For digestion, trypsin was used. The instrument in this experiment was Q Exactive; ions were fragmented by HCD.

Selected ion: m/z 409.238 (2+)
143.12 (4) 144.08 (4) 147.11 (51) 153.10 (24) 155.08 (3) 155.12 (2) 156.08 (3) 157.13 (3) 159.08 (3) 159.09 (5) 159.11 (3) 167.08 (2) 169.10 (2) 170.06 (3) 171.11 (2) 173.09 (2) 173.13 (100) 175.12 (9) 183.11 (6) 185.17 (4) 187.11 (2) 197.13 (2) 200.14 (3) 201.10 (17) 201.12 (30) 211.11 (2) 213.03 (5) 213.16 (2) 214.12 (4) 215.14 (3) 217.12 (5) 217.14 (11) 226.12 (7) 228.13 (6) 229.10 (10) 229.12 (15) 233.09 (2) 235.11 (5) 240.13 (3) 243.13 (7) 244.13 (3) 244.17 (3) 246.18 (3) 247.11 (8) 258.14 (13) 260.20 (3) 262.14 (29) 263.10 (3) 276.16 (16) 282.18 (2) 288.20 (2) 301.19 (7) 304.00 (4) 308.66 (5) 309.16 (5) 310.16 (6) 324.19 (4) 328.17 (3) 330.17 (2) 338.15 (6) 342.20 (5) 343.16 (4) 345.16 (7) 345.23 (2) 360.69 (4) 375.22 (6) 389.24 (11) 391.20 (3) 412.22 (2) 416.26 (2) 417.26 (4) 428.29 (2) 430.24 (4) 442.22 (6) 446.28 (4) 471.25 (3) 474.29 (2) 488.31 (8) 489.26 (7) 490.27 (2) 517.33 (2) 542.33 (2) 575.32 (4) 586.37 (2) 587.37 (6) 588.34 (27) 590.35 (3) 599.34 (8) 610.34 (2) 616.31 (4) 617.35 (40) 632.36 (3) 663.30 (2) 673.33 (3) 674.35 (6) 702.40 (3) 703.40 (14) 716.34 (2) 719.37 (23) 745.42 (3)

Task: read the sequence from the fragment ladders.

A precursor at m/z 409.238 with charge 2+ means a neutral mass of 816.461 Da.

y ladder as read from the C-terminus, with water plus a proton (19.018) as the base:
y1 147.11: +128.09 = K
y2 276.16: +129.05 = E
y3 389.24: +113.08 = L/I
y4 488.31: +99.07 = V
y5 617.35: +129.04 = E
The last y ion falls 200.12 short of MH+, which corresponds to possibly L/I + S, or T + V

Sequence with mass gaps: (200.12 Da)EVLEK. Leu and Ile weigh the same, so both are written L.

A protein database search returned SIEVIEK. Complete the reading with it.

200.12 = SI (calculated 200.116)
Calculated mass 816.459 Da; observed 816.461 Da.

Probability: 95%
Peak annotations:
y1: 147.11
a2: 173.13
b2-H2O: 183.11
b2: 201.12
y2-H2O: 258.14
y2: 276.16
int. IEV-H2O: 324.19
int. IEV: 342.20
y3: 389.24
y4: 488.31
y5-H2O: 599.34
y5: 617.35